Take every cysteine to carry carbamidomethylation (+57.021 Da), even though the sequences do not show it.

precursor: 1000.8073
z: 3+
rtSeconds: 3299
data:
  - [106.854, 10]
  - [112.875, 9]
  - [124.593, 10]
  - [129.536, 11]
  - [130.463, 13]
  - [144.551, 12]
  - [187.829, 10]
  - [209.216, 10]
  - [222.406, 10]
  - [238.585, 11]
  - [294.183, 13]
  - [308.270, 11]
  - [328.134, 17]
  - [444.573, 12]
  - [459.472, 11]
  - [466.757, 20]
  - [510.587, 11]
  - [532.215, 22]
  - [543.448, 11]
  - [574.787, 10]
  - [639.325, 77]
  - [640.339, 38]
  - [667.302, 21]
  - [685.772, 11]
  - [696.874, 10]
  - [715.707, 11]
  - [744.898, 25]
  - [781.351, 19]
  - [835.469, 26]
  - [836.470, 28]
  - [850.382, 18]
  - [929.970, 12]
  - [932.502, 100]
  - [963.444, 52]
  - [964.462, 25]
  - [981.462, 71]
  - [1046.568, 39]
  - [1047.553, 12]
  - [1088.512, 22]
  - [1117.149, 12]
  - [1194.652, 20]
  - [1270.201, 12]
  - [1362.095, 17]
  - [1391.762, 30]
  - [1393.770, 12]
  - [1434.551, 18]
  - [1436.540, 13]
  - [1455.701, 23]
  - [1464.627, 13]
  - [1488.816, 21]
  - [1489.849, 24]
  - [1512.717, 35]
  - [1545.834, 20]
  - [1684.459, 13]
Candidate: CHQQLNSLPTM(ox)EGPPTFNPPVPYFGR (weak)
Matched peaks: 639.325 (y(5)), 932.502 (y(8) +PPV), 466.757 (y(8)^2+), 744.898 (y(13)^2+), 667.302 (b(5)), 781.351 (b(6) +N), 981.462 (b(8) +SL), 850.382 (b(7)-H2O), 963.444 (b(8)-H2O), 294.183 (int(PPV))

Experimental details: Sample species: Homo sapiens. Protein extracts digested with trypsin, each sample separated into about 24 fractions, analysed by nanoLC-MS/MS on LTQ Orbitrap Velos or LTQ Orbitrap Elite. The data were collected using HCD fragmentation.